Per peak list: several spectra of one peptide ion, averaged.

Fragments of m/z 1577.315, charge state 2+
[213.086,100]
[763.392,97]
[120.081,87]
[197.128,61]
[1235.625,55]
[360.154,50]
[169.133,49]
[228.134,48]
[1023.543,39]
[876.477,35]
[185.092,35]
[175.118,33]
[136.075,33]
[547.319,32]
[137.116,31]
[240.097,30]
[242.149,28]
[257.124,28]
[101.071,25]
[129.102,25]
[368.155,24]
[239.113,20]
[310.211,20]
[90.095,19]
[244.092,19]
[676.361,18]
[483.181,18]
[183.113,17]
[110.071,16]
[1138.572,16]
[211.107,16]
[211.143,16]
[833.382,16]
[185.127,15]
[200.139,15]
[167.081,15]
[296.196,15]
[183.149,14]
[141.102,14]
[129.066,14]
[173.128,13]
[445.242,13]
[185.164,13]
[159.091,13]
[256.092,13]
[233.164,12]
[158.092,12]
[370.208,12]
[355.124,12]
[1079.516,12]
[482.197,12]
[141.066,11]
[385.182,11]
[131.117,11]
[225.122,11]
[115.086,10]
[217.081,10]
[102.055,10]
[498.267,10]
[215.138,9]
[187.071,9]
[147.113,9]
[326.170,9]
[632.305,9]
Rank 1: LLAAR(+10)IQQQQDIDNGMLPDFISETASIR
P(correct): 90%
Molecular formula: C129[13C]6H223N35[15N]4O45S | Explained intensity: 36% | Cleavages seen: 8 of 27
Assignments: 763.392 y7+, 120.081 imm F, 1235.625 y11+, 360.154 int(PDF), 1023.543 y9+, 876.477 y8+, 175.118 y1+, 547.319 y5+, 101.071 imm Q, 676.361 y6+, 1138.572 y10+, 158.092 y1-NH3+, 370.208 int(IQQ), 385.182 int(QQQ), 102.055 imm E, 498.267 int(IQQQ), 326.170 int(LPD)

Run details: The origin of the sample is Escherichia coli. Which fragmentation method? HCD.